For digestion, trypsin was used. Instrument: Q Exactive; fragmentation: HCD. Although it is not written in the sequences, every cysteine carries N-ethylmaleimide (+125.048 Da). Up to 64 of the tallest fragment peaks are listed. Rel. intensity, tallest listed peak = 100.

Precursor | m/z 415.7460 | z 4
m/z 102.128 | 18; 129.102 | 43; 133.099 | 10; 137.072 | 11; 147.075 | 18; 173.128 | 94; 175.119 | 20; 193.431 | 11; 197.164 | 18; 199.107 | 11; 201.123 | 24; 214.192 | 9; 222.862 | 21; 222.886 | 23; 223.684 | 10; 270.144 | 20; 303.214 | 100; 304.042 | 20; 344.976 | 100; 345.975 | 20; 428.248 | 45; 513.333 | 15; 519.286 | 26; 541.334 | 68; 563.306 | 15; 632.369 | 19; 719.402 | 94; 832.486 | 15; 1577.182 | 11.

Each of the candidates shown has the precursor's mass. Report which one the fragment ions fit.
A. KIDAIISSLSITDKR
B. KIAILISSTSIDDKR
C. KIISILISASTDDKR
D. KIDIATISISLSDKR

A. For the b and y ions, the match counts are 8 for A, 2 for B, 2 for C and 3 for D.

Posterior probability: 0.99
Ions assigned: 175.119 = y1; 303.214 = y2; 519.286 = y4; 632.369 = y5; 719.402 = y6; 832.486 = y7; 428.248 = b4; 541.334 = b5; 214.192 = a2; 173.128 = int(IS-CO); 201.123 = int(IS)